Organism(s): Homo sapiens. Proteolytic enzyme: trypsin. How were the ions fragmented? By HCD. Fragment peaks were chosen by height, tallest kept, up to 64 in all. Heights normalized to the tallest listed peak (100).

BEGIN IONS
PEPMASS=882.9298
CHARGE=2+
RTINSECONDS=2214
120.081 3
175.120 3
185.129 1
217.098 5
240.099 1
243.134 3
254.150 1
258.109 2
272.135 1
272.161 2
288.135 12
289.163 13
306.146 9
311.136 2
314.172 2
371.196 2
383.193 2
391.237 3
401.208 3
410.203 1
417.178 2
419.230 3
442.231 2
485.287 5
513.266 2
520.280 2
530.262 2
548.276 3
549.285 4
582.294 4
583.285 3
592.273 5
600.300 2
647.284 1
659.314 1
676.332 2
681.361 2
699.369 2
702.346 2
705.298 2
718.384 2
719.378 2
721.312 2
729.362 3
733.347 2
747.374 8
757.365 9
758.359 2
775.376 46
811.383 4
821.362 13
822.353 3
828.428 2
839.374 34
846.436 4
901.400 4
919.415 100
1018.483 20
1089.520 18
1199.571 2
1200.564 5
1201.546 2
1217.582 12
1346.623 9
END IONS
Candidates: {"FSALQ[Deamidated]QAVPTESTDNR": "99%"}
Mods: deamidation on Q5 | Formula: C74H117N21O29 | Precursor mass error: +7.0 ppm | Intensity explained: 65% | Backbone bonds with an ion: 10 of 15 | Organism: Homo sapiens | Neutral mass: 1763.845 Da | Order not shown by the fragments: F1-A3, P9-T10, S12-D14
Peak assignments: {"imm(F)": 120.08, "y1": 175.12, "internal AL": 185.13, "b2-H2O": 217.10, "internal LQ[Deamidated]": 243.13, "internal SAL-H2O": 254.15, "internal Q[Deamidated]Q": 258.11, "y2-NH3": 272.14, "internal SAL": 272.16, "b3-H2O": 288.14, "y2": 289.16, "b3": 306.15, "internal ALQ[Deamidated]": 314.17, "internal LQ[Deamidated]Q": 371.20, "a4": 391.24, "b4": 419.23, "internal ALQ[Deamidated]Q": 442.23, "a5": 520.28, "b5-H2O": 530.26, "b5": 548.28, "y5": 592.27, "b6": 676.33, "a7": 719.38, "y6": 721.31, "b7-H2O": 729.36, "b7": 747.37, "y14-NH3++": 757.37, "b8-H2O": 828.43, "b8": 846.44, "y8-H2O": 901.40, "y8": 919.42, "y9": 1018.48, "y10": 1089.52, "y11-H2O": 1199.57, "y11-NH3": 1200.56, "y11": 1217.58, "y12": 1346.62}